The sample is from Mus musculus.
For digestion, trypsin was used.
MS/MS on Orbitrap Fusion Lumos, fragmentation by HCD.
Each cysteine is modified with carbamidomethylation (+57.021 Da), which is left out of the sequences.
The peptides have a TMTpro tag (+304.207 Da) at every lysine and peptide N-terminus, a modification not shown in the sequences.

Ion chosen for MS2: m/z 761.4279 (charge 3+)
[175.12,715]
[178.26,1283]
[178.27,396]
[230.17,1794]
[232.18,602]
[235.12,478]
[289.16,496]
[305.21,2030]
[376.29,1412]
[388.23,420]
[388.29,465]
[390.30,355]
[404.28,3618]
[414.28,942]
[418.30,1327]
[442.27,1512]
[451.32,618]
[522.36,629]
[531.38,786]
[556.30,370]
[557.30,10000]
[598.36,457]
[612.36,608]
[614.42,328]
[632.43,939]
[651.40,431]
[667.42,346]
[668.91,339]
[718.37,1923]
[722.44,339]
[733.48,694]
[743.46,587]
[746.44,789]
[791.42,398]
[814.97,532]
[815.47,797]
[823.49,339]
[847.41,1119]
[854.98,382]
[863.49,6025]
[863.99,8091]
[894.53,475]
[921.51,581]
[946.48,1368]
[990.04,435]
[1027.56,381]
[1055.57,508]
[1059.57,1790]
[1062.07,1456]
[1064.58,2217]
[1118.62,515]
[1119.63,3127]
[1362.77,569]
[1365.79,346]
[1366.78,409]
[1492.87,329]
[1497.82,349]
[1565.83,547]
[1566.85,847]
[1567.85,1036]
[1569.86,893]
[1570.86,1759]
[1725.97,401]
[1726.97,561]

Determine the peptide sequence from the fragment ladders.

For the precursor at m/z 761.4279 in charge state 3+, the neutral mass is 2281.262 Da.

y series, C-terminal end first, starting from the mass of water plus a proton (19.018):
y1 175.12: +156.10 = R
y ion 289.16: +114.04 = maybe N, or G + G
y ion 388.23: +99.07 = V
y ion 718.37: +330.14 = an open gap
y ion 847.41: +129.04 = E
y ion 946.48: +99.07 = V
y ion 1059.57: +113.09 = L/I
y ion 1725.97: +666.40 = an open gap
Remaining mass between the last y ion and MH+: 556.30 = a gap, perhaps D + H, after taking off the terminal +304.21

Series: b; read from: N-terminus; start: a proton (1.007):
b1 442.27: +441.26 = H with the terminal +304.21
b2 557.30: +115.03 = D
b4 791.42: +234.12 = a gap, perhaps A + Y, or F + S, or H + P

Joining the ladders at b 791.42 and y 1059.57: 432.29 = K(+304.21)

Result: HD<gap 234.12>KLVE<gap 330.14>V<gap 114.04>R, incomplete where a mass is shown. Mass does not tell L from I, so L stands for either.

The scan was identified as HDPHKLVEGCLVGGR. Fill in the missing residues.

Gap 234.12 -> PH (234.112)
Gap 330.14 -> GC[+57.0215]L (330.136)
Gap 114.04 -> GG (114.043)
Its calculated mass is 2281.261 Da, and the precursor gives 2281.262.

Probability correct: 99%
Fragment ions:
175.12 → y1
289.16 → y3
388.23 → y4
718.37 → y7
847.41 → y8
946.48 → y9
1059.57 → y10
746.44 → y11++
814.97 → y12++
1725.97 → y13
863.49 → y13++
442.27 → b1
557.30 → b2
791.42 → b4
612.36 → b5++
668.91 → b6++
854.98 → y13-NH3++
414.28 → a1
667.42 → int PHK
305.21 → tag ion
815.47 → y12++ isotope
863.99 → y13++ isotope
1726.97 → y13 isotope
Looks chimeric with: VPQATAEAK, charge 2, m/z 761.96; its peaks: y1 451.32, y2 522.36, y3 651.40, y4 722.44, y5 823.49, y6 894.53, y8 1119.63